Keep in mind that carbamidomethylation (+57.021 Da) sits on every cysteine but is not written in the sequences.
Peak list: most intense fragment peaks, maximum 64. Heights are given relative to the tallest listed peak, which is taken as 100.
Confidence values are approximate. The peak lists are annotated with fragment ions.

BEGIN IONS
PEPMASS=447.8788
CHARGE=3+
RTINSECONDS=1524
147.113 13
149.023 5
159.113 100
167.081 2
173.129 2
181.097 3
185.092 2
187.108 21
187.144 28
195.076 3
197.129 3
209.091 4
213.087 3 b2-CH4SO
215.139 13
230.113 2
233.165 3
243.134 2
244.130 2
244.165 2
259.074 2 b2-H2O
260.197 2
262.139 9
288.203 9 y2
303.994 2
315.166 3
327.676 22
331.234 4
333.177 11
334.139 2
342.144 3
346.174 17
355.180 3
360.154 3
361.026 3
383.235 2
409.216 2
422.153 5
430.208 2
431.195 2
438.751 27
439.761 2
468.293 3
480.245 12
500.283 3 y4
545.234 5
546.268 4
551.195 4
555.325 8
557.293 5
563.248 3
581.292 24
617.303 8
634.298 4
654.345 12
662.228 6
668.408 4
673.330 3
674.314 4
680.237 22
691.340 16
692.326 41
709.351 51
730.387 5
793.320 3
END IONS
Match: EM[Oxidation]SNINHPDIR
Probability correct: 0.55
Close rivals: anything else, probability 0.45
Observed mass: 1340.615 Da
Probably mixed in: EPLSHALK (2+, m/z 447.76): y1 147.11, y2 260.20, y3 331.23, y4 468.29, y5 555.33, y6 668.41

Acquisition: Taxonomy: Bos taurus. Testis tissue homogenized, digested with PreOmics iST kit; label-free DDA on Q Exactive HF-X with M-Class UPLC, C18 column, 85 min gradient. The sample: material: testes parenchyma. Proteins were digested with trypsin. Tandem mass spectra were obtained by HCD.